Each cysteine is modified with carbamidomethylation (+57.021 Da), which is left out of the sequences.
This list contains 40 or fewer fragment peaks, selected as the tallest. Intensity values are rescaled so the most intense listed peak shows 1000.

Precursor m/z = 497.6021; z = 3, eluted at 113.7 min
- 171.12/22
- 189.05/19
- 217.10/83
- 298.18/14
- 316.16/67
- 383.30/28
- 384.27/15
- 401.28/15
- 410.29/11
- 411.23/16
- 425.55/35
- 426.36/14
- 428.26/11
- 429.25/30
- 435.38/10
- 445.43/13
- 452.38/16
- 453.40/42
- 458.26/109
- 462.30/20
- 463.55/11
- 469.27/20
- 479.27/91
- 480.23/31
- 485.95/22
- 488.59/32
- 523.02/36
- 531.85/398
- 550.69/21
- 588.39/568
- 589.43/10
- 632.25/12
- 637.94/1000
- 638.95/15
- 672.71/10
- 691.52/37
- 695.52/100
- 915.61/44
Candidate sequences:
* TDVLFPWEKLDK - 99%
Mods: none; Molecular formula: C71H107N15O20; Theoretical neutral mass: 1489.7817 Da; Error: +1.9 ppm; Cleavages seen: 5 of 11; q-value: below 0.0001; Source protein: S-adenosylmethionine synthase (metK, A6QHX0); Residues: 377-388
Identified fragments: 217.10 (b2), 316.16 (b3), 429.25 (b4), 458.26 (y7^2), 485.95 (b8-H2O^2), 523.02 (y8-H2O^2), 531.85 (y8^2), 588.39 (y9^2), 637.94 (y10^2), 695.52 (y11^2), 915.61 (y7)

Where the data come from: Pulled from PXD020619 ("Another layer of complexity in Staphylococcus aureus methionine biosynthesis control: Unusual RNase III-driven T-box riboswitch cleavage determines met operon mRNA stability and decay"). Sample origin: Staphylococcus aureus subsp. aureus str. Newman. Protein cleavage by trypsin. For these spectra the fragmentation method was CID. The fragment scans are low resolution (about ±0.5 m/z).